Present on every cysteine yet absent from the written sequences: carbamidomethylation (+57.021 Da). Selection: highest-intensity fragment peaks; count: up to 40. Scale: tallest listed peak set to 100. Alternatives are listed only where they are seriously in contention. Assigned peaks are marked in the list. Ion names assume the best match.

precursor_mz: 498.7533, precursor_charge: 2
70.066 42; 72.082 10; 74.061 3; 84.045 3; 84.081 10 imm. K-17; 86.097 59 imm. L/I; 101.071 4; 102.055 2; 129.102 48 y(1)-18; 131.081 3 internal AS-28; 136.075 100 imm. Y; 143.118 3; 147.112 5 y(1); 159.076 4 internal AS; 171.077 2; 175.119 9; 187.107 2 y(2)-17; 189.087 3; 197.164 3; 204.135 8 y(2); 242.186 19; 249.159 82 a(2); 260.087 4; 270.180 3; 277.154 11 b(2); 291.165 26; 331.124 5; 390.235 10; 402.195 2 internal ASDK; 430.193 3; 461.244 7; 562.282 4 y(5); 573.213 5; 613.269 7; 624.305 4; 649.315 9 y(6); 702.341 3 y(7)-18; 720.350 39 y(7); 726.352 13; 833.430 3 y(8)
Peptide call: YLASDKDGK
Conf.: almost certain
Alternatives: none found
Modified residues: none
Intensity explained: 67%
Cleavages seen: 6 of 8
Precursor neutral mass: 995.492 Da
Residues whose order the peaks leave open: D5-D7

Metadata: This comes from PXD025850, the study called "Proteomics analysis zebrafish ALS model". Organism: Danio rerio. Cleaved with trypsin. Spectra from Q Exactive.